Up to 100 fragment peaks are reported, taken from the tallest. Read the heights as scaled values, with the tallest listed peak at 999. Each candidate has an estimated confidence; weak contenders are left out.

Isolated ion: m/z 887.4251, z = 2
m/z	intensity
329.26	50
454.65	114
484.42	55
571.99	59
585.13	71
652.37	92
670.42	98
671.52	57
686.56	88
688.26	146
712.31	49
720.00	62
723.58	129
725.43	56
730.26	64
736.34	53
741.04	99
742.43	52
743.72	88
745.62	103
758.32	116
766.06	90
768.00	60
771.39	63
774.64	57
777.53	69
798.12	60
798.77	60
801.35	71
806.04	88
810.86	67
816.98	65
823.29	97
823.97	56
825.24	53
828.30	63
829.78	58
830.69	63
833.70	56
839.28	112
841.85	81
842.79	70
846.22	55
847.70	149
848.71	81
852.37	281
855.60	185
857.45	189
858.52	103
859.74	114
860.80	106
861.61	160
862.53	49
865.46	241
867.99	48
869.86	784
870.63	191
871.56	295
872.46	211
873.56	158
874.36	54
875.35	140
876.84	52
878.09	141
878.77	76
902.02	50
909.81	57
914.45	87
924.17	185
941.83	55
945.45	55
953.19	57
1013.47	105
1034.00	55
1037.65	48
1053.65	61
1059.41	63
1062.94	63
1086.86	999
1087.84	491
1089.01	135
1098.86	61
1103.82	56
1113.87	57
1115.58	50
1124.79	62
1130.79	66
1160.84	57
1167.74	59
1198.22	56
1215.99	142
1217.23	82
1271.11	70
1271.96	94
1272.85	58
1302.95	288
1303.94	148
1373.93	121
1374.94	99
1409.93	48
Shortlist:
- EEAAASEPALEETVEAK (90%)
Modified residues: none
Calculated mass: 1772.8316 Da
Mass error: +2.3 ppm
Organism: Selaginella moellendorffii
Stretches of unproven order: E2-A4, P8-E11, E12-K17
Interpreted peaks: b7-H2O (670.42), y16(2+) (823.29), y10 (1086.86), y10 13C (1087.84), b11 (1098.86), y11 (1215.99), y12 (1302.95), y12 13C (1303.94), y13 (1373.93), y13 13C (1374.94), b14-H2O (1409.93)

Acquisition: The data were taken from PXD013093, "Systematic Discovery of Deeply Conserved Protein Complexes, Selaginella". Sample species: Selaginella moellendorffii. Sample details: run type: fraction series; material: green tissue; extract: native protein extract, size exclusion chromatography; fraction: SEC fraction 03. Protein digestion was performed with trypsin. MS instrument: Orbitrap Fusion Lumos. Fragment masses are of low resolution, good to about 0.5 m/z.